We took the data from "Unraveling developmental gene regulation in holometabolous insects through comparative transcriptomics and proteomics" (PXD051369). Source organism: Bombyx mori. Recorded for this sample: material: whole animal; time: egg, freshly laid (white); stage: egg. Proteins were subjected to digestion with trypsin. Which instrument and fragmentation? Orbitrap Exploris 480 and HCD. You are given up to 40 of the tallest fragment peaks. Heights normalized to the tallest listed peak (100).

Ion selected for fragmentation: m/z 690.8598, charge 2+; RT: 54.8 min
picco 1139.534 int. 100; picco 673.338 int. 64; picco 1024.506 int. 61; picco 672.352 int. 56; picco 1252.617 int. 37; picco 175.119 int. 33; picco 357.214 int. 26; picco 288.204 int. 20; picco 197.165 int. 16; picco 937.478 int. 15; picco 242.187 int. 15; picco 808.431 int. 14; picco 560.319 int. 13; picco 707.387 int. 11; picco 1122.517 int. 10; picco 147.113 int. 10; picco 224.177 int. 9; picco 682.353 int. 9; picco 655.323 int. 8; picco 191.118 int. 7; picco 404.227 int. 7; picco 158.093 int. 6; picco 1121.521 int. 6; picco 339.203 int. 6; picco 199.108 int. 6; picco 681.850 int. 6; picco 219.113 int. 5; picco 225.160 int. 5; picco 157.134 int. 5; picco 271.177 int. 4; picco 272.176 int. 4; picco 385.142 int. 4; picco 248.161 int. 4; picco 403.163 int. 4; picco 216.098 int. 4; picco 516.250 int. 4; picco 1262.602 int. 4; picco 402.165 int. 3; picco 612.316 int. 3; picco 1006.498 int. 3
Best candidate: KLN[Deamidated]SETFGVASAR
How sure: 0.99
Modifications: deamidation on N3; Mass error: +0.4 ppm; Bonds covered: 9 of 12; Neutral mass: 1379.705 Da; Order not shown by the fragments: G8-V9, A10-A12
Annotated peaks: 175.119 is y1, 404.227 is y4, 560.319 is y6, 707.387 is y7, 808.431 is y8, 937.478 is y9, 1024.506 is y10, 1139.534 is y11, 1252.617 is y12, 242.187 is b2, 357.214 is b3, 158.093 is y1-NH3, 1006.498 is y10-H2O, 1121.521 is y11-H2O, 1122.517 is y11-NH3, 224.177 is b2-H2O, 225.160 is b2-NH3, 339.203 is b3-H2O, 681.850 is parent-H2O++, 682.353 is parent-NH3++